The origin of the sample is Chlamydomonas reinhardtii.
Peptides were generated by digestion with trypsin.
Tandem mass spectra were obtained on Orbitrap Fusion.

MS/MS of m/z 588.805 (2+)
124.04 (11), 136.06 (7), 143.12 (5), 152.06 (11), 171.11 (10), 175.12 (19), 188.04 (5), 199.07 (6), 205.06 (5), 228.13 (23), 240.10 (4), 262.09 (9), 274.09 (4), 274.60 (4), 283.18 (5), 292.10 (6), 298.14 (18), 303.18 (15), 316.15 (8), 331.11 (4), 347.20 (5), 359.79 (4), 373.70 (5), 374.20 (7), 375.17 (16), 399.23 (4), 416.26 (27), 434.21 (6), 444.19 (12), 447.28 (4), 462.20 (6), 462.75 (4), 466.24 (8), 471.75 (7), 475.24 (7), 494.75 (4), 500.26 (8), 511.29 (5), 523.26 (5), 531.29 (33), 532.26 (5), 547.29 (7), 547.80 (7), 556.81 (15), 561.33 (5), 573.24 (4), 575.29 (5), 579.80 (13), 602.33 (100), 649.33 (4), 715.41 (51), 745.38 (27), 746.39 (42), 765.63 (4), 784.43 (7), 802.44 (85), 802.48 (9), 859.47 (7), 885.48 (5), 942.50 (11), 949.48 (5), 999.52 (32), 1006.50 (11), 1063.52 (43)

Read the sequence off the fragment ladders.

The 2+ precursor ion, m/z 588.805, has neutral mass 1175.595 Da.

y series, C-terminal residue first, counted from water plus a proton (19.018):
y1 175.12: +156.10 = R
y2 303.18: +128.06 = Q
y3 416.26: +113.08 = L/I
y4 531.29: +115.03 = D
y5 602.33: +71.04 = A
y6 715.41: +113.08 = L/I
y7 802.44: +87.03 = S
y8 949.48: +147.04 = M(+15.99)
y9 1006.50: +57.02 = G
y10 1063.52: +57.02 = G
From the final y ion to the whole peptide (MH+): 113.08 = L/I

b series, N-terminal residue first, counted from a proton (1.007):
b2 171.11: +170.10 = tentatively A + V, or G + L/I, order unknown
b3 228.13: +57.02 = G
b4 375.17: +147.04 = M(+15.99)
b5 462.20: +87.03 = S
b6 575.29: +113.09 = L/I

Peptide: IGGM(+15.99)SLADLQR | calculated mass: 1175.597 Da. The ladders do not distinguish L from I.

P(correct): 0.99
Fragment annotation:
  175.12 y1
  303.18 y2
  416.26 y3
  531.29 y4
  602.33 y5
  715.41 y6
  802.44 y7
  949.48 y8
  475.24 y8^2
  1006.50 y9
  1063.52 y10
  532.26 y10^2
  171.11 b2
  228.13 b3
  375.17 b4
  462.20 b5
  575.29 b6
  399.23 y3-NH3
  784.43 y7-H2O
  885.48 y8-CH4SO
  466.24 y8-H2O^2
  942.50 y9-CH4SO
  494.75 y9-H2O^2
  999.52 y10-CH4SO
  500.26 y10-CH4SO^2
  523.26 y10-H2O^2
  444.19 b5-H2O
  511.29 b6-CH4SO
  143.12 a2
  434.21 a5
  547.29 a6
  556.81 precursor-CH4SO^2
  579.80 precursor-H2O^2
  205.06 internal GM(+15.99)
  262.09 internal GGM(+15.99)
  274.09 internal GM(+15.99)S-H2O
  292.10 internal GM(+15.99)S